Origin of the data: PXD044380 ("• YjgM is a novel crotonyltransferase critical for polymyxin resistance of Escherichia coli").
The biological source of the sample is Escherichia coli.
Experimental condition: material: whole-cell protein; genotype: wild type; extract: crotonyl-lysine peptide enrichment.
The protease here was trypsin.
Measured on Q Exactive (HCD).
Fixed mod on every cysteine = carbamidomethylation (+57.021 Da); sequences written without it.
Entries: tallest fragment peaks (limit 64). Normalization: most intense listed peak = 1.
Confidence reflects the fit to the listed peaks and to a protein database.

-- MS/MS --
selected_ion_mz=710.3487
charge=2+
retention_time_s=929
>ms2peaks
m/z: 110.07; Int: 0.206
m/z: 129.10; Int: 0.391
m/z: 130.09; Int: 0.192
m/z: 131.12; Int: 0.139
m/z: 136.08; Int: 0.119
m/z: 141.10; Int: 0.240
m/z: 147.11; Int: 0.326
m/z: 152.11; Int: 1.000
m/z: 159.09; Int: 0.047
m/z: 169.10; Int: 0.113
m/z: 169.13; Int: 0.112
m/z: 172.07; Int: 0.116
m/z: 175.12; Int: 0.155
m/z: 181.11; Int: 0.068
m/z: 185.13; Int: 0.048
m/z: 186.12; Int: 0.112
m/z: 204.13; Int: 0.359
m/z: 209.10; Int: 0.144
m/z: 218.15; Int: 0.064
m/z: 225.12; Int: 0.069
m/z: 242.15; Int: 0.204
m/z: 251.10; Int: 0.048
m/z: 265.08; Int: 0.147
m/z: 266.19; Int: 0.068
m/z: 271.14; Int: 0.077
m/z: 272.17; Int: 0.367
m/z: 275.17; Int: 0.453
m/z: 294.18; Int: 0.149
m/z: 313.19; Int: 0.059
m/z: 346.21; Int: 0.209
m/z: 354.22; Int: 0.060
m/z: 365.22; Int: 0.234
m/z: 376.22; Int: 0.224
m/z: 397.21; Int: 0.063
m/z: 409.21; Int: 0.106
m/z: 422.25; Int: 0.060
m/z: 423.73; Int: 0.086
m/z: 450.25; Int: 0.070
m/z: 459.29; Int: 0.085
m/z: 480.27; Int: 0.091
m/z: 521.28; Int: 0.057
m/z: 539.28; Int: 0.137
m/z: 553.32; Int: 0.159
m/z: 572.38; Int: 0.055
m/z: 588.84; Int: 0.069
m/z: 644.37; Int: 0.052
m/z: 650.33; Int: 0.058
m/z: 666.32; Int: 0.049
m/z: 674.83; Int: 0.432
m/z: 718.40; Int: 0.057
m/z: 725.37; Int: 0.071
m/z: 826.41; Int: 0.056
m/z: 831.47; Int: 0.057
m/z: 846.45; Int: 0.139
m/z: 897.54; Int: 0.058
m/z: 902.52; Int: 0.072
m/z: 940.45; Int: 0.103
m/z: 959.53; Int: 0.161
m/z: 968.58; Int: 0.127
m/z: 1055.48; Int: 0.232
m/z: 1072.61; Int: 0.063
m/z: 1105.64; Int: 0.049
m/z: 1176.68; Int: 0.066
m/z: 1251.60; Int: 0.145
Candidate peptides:
* APK(+68.03)DNTWYTGAK - 90%
Modified residues: crotonylation on K3; Formula: C65H94N16O20; Calculated mass: 1418.6830 Da; Error: -0.1 ppm; Matched intensity: 40%; Backbone bonds with an ion: 11 of 11; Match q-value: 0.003; Measured neutral mass: 1418.683 Da; Residues whose order the peaks leave open: none
Ions assigned:
y3: 275.17
y11^2+: 674.83
y1-H2O: 129.10
y1: 147.11
a2: 141.10
b3: 365.22
y9: 1055.48
y4: 376.22
y1-NH3: 130.09
y10: 1251.60
y5: 539.28
Y immonium: 136.08
b2: 169.10
int PK(+68.03)D: 409.21
y8: 940.45
y6: 725.37
y2: 218.15
y7: 826.41
y11-NH3^2+: 666.32
W immonium: 159.09